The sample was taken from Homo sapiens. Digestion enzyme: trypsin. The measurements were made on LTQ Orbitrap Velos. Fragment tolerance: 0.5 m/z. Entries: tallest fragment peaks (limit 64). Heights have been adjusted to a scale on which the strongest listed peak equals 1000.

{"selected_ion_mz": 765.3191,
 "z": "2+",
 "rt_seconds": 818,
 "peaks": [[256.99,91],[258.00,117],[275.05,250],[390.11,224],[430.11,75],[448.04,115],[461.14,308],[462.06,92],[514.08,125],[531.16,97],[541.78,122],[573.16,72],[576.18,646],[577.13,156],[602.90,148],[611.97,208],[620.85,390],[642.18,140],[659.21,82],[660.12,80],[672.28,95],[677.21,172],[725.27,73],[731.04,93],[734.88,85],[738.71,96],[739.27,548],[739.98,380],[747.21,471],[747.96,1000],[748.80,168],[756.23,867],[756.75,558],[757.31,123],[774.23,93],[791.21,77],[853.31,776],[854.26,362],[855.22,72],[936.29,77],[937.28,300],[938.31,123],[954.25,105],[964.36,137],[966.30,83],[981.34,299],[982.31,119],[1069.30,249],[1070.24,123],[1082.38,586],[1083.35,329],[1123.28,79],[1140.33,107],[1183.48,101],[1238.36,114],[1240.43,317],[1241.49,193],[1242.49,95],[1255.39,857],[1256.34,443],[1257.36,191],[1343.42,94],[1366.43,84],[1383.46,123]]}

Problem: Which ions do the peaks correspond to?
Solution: y2 275.05, y3 390.11, y4 461.14, y5 576.18, y6 739.27, y7 853.31, y8 981.34, y9 1082.38, y9²⁺ 541.78, y10 1183.48, y11 1240.43, y11²⁺ 620.85, y12 1343.42, y12²⁺ 672.28, b4 448.04, b6 677.21, b7 791.21, b8 954.25, b9 1069.30, b10 1140.33, b11 1255.39, b12 1383.46, y2-H2O 256.99, y2-NH3 258.00, y8-NH3 964.36, b4-H2O 430.11, b5-H2O 531.16, b6-H2O 659.21, b7-NH3 774.23, b8-H2O 936.29, b8-NH3 937.28, b10-NH3 1123.28, b11-NH3 1238.36, b12-NH3 1366.43, precursor-H2O²⁺ 756.23, y4 iso1 462.06, y5 iso1 577.13, y7 iso1 854.26, b8-NH3 iso1 938.31, y8 iso1 982.31, b9 iso1 1070.24, y9 iso1 1083.35, y11 iso1 1241.49, b11 iso1 1256.34

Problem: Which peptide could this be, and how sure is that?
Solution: WCGTTQNYDADQK
Certainty: confident, 99%

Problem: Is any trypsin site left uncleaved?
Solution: It has none.